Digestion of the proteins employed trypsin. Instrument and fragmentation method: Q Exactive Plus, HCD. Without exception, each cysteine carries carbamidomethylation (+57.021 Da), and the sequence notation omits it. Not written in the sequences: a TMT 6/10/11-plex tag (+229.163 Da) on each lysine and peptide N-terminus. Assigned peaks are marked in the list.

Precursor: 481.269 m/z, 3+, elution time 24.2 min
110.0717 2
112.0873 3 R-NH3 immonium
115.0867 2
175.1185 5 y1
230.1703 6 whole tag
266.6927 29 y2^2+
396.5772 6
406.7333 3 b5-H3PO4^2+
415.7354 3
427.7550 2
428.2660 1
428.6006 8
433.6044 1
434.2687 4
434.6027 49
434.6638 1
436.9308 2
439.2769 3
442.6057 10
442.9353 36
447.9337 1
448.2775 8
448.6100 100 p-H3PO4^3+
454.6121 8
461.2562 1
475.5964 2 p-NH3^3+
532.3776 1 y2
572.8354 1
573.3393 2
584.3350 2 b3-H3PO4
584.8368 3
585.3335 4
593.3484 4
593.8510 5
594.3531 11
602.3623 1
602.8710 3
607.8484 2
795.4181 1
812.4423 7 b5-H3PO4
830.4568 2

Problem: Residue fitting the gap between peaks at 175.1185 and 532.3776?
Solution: The peaks are 357.2591 apart, matching lysine (K) with a TMT 6/10/11-plex tag with residue mass 357.2579.

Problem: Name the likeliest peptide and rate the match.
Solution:
1. ERS[+79.9663]LDKR [95%]

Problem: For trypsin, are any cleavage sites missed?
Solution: Yes; the enzyme missed 2, after R2 and K6.

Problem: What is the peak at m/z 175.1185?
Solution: The ion y1 accounts for m/z 175.1185: the last residue (R), charge 1+.